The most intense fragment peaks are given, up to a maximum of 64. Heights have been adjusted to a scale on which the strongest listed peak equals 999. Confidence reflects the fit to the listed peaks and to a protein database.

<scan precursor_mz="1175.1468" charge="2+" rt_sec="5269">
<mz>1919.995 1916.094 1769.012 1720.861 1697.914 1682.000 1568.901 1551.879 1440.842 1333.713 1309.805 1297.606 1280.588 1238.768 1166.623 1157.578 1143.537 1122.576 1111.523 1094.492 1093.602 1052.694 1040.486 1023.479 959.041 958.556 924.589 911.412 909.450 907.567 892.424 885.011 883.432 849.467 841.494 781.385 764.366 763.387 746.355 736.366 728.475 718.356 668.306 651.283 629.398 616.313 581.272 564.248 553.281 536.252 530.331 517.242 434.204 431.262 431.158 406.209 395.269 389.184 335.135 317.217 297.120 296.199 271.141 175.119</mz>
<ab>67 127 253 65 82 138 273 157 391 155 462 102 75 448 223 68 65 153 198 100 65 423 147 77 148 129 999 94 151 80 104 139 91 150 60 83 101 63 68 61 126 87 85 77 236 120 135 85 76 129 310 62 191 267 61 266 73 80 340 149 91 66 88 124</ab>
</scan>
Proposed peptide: YGNVFSLQMAWKPVVVVNGLK
Certainty: 0.99
Modified residues: none
Molecular formula: C111H173N27O27S
Calculated monoisotopic mass: 2348.2715 Da
Precursor mass error: +3.2 ppm
Explained intensity: 79%
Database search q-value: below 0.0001
Taxon: Mus musculus
Neutral mass: 2348.279 Da
Order taken from the database: G2-N3, P13-V14, G19-K21
Matched peaks: 271.141: int(GNV) | 296.199: int(PVV) | 317.217: y3 | 335.135: b3 | 395.269: int(PVVV) | 406.209: a4 | 431.262: y4 | 434.204: b4 | 530.331: y5 | 553.281: a5 | 564.248: b5-NH3 | 581.272: b5 | 629.398: y6 | 651.283: b6-NH3 | 668.306: b6 | 728.475: y7 | 763.387: b7-H2O | 764.366: b7-NH3 | 781.385: b7 | 841.494: y15++ | 885.011: y16++ | 892.424: b8-NH3 | 907.567: y9-NH3 | 909.450: b8 | 924.589: y9 | 958.556: y17++ | 1040.486: b9 | 1052.694: y10 | 1093.602: y20++ | 1094.492: b10-NH3 | 1111.523: b10 | 1166.623: p-NH3++ | 1238.768: y11 | 1280.588: b11-NH3 | 1297.606: b11 | 1309.805: y12 | 1440.842: y13 | 1551.879: y14-NH3 | 1568.901: y14 | 1682.000: y15 | 1769.012: y16 | 1916.094: y17

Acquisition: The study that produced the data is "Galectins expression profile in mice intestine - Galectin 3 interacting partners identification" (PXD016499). The specimen is from Mus musculus. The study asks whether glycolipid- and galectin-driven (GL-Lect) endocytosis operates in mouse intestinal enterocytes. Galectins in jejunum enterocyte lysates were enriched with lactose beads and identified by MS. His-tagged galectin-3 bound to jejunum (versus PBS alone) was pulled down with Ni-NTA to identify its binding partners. Conditions of this sample: strain: C57BL/6; material: jejunum enterocytes. Protease: trypsin. The spectra were recorded with HCD fragmentation.